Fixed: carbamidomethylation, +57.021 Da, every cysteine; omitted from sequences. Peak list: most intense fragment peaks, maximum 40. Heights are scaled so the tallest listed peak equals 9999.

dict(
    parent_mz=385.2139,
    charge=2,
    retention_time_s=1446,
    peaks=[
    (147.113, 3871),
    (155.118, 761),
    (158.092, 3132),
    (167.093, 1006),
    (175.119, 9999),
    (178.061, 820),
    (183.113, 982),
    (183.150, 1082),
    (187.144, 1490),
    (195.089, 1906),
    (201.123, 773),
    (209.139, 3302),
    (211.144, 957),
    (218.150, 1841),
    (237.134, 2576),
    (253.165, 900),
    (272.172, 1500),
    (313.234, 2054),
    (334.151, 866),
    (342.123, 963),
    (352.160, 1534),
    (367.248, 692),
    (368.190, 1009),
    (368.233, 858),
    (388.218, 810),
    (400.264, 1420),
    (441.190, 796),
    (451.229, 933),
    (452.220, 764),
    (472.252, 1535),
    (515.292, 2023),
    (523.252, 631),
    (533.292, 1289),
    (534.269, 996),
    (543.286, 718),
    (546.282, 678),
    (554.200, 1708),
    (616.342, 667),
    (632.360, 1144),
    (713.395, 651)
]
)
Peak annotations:
y1	147.113
a2	209.139
b2	237.134
y2	218.150
b3	352.160
y5	533.292
y6	632.360
b5-H2O	534.269
b4	451.229
b3-H2O	334.151
y2-NH3	201.123
Possible identities:
#1 HVDVTAK: 99%
Elemental formula: C33H56N10O11 | Calculated monoisotopic mass: 768.4130 Da | Matched intensity: 31% | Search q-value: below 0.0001 | Residues whose order the peaks leave open: none

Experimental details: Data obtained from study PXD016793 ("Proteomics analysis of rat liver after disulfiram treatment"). organism=Rattus norvegicus. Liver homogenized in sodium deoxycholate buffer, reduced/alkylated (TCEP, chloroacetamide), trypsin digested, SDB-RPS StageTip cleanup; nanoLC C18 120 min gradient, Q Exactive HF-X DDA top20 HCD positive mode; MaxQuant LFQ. Sample details: strain: Sprague-Dawley; material: liver; treatment: disulfiram; dose: 100 mg/kg body weight; medium: standard diet; time: 12 weeks. The proteins were cleaved with trypsin. Fragmentation technique: HCD.